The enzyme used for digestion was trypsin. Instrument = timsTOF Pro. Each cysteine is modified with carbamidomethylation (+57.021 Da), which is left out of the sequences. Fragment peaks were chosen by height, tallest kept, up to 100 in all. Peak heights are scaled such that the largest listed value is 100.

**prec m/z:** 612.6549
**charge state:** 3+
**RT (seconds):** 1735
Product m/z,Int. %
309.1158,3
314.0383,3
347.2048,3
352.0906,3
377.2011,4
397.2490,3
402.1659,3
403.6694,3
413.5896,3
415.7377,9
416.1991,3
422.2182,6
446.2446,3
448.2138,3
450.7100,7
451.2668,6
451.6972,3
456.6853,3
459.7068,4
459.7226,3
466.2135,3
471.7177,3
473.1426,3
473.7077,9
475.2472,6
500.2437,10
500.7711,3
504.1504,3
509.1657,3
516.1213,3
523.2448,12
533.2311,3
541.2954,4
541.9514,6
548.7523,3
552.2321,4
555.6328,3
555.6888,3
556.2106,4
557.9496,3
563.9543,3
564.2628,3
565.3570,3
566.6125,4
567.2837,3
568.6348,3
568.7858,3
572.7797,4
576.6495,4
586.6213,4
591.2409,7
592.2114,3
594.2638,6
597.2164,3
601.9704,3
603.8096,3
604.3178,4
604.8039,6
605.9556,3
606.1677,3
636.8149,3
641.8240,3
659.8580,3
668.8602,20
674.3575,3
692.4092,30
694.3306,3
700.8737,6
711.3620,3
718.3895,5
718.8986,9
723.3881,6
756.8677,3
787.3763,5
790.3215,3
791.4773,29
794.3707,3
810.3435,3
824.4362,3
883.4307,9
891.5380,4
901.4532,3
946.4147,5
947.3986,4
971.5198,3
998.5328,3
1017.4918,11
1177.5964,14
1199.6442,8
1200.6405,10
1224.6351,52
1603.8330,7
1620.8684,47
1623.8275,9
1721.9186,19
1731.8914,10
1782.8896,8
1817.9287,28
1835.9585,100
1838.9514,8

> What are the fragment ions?
y3 +YIR 451.2668, y5 +QL 692.4092, y6 +V 791.4773, y10 1199.6442, y11^2 +H 668.8602, y12^2 +V 718.3895, y14 +GQ 1620.8684, y15 +T 1721.9186, b5 500.2437, b7 +HG 694.3306, b9 +DH 946.4147, b9^2 473.7077, b10^2 +V 523.2448, b11^2 +V 572.7797, b12^2 +Q 636.8149, y11-H2O^2 659.8580, y14-NH3 1603.8330, b11-NH3^2 564.2628, precursor 1835.9585, int. GQVH 422.2182, y10 iso1 1200.6405

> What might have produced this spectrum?
NTGQVHGDHVVQLYIR (firm, 99%)

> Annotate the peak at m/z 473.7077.
You are looking at b9^2 at m/z 473.7077, which corresponds to the first 9 residues (NTGQVHGDH), charge 2+.

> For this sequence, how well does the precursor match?
That is an error of -0.5 ppm, since the calculated m/z is 612.6552.

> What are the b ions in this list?
b5, b7, b9, b10, b11 and b12.